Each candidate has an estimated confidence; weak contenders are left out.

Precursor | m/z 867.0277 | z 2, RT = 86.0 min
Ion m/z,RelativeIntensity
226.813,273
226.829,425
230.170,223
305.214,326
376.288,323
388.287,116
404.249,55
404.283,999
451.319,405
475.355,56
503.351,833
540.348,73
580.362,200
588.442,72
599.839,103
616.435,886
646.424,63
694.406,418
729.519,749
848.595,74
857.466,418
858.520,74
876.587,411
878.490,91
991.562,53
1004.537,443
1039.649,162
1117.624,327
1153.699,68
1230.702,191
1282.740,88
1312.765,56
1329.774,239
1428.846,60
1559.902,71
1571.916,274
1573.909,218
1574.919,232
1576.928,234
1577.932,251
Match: (+304.21)-VVILFYNEK(+304.21), 99%
Modified residues: a TMTpro tag on the N-terminus and a TMTpro tag on K9
Formula: C71[13C]14H135N13[15N]4O20
Monoisotopic mass: 1732.0420 Da
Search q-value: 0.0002
Protein's organism: Bdellovibrio bacteriovorus
Order not shown by the fragments: none
Matched peaks: 404.28 b1 | 616.44 b3 | 503.35 b2 | 729.52 b4 | 1004.54 y5 | 857.47 y4 | 694.41 y3 | 876.59 b5 | 451.32 y1 | 1117.62 y6 | 305.21 cleaved tag | 376.29 a1 | 1329.77 y8 | 580.36 y2 | 1230.70 y7 | 1039.65 b6 | 1282.74 b8 | 848.60 a5 | 858.52 precursor-NH3++ | 588.44 a3 | 1153.70 b7 | 475.36 a2

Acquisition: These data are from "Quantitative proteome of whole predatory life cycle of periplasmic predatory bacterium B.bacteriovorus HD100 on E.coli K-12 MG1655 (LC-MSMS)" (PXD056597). Species of origin: Bdellovibrio bacteriovorus HD100. Recorded for this sample: strain: HD100 and K-12 MG1655; material: cell pellet; genotype: wild type; medium: Ca/HEPES buffer. The proteins had been digested by trypsin. Instrument used: Orbitrap Fusion Lumos.